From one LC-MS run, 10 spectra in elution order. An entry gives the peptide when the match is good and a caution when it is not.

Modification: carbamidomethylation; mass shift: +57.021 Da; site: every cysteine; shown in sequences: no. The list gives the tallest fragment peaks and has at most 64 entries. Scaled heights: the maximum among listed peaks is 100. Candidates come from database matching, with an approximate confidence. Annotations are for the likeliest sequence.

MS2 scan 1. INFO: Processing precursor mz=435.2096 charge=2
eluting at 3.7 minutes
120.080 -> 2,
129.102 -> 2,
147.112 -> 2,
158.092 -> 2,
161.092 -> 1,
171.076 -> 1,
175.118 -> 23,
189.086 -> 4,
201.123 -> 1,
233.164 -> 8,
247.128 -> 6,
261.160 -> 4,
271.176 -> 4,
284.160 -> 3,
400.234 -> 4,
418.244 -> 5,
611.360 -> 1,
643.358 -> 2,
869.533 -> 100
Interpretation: unknown
Precursor neutral mass: 868.405 Da

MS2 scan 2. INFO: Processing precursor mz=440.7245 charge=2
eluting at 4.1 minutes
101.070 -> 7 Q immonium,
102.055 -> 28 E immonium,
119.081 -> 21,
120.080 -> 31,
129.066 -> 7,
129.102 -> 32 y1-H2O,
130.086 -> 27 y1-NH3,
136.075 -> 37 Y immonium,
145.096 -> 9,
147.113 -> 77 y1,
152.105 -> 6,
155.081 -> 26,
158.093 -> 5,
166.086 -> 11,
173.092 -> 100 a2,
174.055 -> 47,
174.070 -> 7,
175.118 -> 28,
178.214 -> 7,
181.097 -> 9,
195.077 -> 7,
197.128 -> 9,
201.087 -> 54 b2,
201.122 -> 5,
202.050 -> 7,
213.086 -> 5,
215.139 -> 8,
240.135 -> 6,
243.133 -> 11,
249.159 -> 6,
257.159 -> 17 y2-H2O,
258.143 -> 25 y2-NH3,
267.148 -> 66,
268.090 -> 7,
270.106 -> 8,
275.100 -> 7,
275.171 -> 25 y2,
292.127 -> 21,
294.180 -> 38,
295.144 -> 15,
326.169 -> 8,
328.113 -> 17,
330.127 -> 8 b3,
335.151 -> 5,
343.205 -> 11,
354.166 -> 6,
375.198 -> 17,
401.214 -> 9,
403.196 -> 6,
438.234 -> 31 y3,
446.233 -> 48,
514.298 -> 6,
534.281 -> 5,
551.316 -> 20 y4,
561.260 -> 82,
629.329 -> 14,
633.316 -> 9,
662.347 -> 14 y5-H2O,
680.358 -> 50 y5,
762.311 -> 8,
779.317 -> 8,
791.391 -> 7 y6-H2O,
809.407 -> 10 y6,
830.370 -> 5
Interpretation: AEELYQK
How sure: very high
Share of listed intensity explained: 45%; Bond coverage: 6 of 6; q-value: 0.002; Precursor neutral mass: 879.434 Da; Residues the ladder does not order: none

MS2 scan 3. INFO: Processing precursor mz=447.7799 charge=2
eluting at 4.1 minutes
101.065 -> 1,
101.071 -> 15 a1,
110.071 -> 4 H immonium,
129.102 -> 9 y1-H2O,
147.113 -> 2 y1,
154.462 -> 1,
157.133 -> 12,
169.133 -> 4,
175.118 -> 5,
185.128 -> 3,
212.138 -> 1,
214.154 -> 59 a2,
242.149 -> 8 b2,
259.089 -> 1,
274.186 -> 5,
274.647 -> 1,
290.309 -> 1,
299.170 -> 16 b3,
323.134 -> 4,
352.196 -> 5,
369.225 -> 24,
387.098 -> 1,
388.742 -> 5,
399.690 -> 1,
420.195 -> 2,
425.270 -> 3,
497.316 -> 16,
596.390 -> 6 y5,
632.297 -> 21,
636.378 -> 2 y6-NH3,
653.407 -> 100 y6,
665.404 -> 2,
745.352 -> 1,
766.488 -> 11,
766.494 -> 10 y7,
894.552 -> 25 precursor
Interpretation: QLGKAHLK
How sure: low
Precursor neutral mass: 893.545 Da

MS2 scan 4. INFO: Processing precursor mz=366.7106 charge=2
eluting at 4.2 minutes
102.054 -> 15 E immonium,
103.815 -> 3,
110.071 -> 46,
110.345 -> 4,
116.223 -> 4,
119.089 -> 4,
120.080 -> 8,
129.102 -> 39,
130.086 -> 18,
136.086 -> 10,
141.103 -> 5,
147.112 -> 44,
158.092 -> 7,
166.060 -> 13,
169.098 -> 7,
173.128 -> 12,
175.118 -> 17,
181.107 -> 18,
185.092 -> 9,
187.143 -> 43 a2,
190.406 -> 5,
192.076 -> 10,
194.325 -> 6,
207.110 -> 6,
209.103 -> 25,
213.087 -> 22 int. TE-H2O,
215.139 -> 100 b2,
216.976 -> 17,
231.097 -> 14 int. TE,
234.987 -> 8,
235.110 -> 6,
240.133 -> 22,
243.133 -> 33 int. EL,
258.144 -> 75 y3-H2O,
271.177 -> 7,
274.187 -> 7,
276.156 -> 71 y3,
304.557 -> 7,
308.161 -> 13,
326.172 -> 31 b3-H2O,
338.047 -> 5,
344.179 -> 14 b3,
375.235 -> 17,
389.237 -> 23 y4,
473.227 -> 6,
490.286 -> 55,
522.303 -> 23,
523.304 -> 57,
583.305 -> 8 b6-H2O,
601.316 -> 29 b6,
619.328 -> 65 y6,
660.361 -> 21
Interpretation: LTELSGI
How sure: low
Other possibilities: LTEISGL, very low; ITEISGL, very low; LTELSGL, very low
The sequence fits with Ile and with Leu.
Precursor neutral mass: 731.407 Da

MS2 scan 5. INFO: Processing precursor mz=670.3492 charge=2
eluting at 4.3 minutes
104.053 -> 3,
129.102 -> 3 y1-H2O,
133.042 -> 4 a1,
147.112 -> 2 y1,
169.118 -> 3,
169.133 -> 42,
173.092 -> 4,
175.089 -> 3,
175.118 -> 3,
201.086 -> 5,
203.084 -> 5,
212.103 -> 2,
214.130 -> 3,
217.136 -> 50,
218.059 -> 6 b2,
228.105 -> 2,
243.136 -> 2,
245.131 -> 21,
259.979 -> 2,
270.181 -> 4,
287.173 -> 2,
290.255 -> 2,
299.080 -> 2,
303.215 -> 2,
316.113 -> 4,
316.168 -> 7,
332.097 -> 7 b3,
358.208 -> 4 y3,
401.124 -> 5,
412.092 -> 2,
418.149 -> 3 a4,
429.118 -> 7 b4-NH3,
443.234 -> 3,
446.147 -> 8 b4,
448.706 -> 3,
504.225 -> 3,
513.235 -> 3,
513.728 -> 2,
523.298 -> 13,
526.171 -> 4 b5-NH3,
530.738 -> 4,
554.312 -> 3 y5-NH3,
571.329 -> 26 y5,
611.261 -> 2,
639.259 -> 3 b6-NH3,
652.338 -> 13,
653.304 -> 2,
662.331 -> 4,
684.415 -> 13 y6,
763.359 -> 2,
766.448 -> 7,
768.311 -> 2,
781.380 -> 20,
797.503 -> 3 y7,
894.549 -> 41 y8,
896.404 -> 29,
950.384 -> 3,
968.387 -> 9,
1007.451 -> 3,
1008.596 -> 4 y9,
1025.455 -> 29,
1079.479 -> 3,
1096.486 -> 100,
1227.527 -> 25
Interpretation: CGNNPLIGRPNK
How sure: very high
Share of listed intensity explained: 23%; Bond coverage: 8 of 11; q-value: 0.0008; Precursor neutral mass: 1338.684 Da; Residues the ladder does not order: C1-G2, G8-R9, P10-N11

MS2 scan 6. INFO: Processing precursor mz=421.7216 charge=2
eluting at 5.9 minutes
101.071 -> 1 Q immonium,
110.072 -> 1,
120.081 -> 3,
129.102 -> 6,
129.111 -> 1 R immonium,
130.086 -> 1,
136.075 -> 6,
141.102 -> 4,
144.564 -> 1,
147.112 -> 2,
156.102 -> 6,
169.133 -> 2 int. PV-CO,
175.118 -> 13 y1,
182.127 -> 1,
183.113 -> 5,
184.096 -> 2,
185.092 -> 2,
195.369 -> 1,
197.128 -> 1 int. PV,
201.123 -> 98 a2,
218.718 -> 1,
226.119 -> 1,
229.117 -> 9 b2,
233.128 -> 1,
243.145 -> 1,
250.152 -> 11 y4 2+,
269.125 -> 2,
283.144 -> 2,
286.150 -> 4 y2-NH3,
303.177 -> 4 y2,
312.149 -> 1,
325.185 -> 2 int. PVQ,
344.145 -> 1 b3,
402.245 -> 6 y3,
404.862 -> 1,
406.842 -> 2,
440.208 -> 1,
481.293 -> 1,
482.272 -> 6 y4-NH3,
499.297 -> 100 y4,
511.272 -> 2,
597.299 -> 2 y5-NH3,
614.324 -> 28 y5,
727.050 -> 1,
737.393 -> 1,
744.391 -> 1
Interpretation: DIDPVQR
How sure: high
Share of listed intensity explained: 83%; Bond coverage: 5 of 6; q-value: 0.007; Precursor neutral mass: 841.429 Da; Residues the ladder does not order: D1-I2

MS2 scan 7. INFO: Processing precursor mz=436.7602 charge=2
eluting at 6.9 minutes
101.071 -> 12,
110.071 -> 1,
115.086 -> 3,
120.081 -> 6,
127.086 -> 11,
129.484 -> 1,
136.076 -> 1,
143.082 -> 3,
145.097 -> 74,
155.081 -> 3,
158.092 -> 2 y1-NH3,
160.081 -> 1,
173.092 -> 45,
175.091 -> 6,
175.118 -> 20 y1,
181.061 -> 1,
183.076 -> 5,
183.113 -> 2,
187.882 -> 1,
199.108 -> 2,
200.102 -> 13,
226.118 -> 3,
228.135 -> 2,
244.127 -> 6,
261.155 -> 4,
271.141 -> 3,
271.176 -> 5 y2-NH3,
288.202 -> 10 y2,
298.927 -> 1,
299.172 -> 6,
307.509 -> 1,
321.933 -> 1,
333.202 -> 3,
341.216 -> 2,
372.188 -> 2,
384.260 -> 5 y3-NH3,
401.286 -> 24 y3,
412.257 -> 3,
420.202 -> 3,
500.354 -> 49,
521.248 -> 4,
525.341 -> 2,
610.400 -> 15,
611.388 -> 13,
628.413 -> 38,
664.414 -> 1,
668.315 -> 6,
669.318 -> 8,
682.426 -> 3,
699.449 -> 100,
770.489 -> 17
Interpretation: (ac)-MAARLLR
How sure: high
Share of listed intensity explained: 12%; Bond coverage: 3 of 6; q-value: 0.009; Precursor neutral mass: 871.506 Da; Residues the ladder does not order: M1-R4

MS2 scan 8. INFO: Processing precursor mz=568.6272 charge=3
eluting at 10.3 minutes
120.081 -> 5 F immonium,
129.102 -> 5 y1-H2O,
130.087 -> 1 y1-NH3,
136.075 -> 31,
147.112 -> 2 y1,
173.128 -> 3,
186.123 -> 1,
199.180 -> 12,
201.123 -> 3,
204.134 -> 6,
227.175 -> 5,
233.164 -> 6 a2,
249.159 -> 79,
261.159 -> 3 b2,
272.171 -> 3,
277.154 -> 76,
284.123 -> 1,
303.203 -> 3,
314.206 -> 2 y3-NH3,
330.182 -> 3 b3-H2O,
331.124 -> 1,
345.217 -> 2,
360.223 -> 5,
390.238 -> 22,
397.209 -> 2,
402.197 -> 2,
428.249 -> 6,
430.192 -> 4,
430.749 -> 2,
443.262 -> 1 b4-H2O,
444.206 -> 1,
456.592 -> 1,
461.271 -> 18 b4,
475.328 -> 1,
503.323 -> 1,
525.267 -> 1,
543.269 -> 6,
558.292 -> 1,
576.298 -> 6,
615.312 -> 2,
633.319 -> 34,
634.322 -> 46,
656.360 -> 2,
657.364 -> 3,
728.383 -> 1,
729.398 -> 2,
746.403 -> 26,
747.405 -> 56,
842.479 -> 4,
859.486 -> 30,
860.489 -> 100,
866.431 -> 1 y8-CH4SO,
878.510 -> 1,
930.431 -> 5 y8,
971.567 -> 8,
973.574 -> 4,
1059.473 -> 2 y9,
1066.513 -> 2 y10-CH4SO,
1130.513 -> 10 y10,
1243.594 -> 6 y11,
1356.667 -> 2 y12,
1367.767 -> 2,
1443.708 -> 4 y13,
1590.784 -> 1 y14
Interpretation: IFSIIAEGEM(ox)HEAIK
How sure: high
Share of listed intensity explained: 12%; Bond coverage: 8 of 14; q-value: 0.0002; Precursor neutral mass: 1702.860 Da; Residues the ladder does not order: G8-I14

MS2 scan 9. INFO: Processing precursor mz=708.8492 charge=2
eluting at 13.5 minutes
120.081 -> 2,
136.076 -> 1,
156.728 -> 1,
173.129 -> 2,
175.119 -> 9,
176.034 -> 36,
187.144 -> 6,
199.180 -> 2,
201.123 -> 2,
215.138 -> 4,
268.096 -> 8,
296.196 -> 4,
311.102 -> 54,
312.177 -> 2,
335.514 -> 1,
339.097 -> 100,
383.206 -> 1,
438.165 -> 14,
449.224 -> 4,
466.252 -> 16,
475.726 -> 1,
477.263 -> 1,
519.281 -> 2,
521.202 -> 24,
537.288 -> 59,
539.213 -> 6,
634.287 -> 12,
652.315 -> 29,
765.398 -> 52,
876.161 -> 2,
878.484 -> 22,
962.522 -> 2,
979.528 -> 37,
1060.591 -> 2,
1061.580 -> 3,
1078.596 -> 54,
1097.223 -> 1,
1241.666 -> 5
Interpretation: no peptide assigned
Precursor neutral mass: 1415.684 Da

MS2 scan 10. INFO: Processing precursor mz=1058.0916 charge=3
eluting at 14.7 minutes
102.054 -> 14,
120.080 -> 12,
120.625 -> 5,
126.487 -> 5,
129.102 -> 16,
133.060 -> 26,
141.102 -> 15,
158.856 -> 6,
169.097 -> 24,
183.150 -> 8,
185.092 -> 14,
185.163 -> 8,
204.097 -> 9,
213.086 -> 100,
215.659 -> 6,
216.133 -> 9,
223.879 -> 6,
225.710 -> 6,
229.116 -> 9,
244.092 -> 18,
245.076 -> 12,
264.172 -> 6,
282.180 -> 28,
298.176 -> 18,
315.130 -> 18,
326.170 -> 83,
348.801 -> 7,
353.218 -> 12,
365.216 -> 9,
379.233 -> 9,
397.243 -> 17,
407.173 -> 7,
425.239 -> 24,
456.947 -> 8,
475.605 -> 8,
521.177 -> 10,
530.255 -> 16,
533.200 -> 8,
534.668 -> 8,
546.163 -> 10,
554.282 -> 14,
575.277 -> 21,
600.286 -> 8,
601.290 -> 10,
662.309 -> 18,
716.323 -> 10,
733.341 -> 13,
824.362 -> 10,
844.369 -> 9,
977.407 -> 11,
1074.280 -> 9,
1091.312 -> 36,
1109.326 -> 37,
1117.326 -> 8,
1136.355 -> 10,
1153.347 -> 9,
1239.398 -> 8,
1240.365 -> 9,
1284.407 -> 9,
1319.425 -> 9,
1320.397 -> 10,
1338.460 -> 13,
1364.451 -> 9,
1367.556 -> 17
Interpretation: no reliable match
Precursor neutral mass: 3171.253 Da

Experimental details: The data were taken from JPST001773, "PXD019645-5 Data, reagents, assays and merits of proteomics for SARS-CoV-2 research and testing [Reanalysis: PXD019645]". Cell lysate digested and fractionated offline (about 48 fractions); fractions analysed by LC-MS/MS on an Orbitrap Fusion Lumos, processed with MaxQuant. Protein cleavage by trypsin. Measurements were performed with Orbitrap Fusion Lumos as the instrument.